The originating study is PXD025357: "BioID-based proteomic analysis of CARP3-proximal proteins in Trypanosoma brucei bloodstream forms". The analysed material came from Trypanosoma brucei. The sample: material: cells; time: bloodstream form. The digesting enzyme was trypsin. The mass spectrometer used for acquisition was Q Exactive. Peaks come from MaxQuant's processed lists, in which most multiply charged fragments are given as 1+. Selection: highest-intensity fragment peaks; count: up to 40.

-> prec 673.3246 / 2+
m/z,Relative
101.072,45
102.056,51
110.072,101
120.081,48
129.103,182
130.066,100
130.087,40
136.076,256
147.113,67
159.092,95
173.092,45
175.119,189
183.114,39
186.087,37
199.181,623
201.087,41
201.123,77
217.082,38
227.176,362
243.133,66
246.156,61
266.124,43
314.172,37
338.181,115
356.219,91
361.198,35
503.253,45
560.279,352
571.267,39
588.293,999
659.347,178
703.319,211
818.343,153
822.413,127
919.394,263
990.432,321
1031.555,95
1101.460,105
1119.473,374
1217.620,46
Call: LLEATDDPNAMR
Est. probability: 0.99
Formula: C55H92N16O21S
Theoretical neutral mass: 1344.6344 Da
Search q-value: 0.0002
From protein: Ribosome biogenesis protein BOP1 homolog (Tb11.02.4620, Q384Z1)
Residues: 157-168
Protein's organism: Trypanosoma brucei
Measured neutral mass: 1344.635 Da
Stretches of unproven order: P8-M11
Fragment matches: 175.119 -> y1, 588.293 -> y5, 703.319 -> y6, 818.343 -> y7, 919.394 -> y8, 990.432 -> y9, 1119.473 -> y10, 227.176 -> b2, 356.219 -> b3, 571.267 -> y5-NH3, 1101.460 -> y10-H2O, 199.181 -> a2, 173.092 -> internal AT, 186.087 -> internal NA, 201.087 -> internal EA, 217.082 -> internal TD, 243.133 -> internal LE, 314.172 -> internal LEA, 102.056 -> imm. E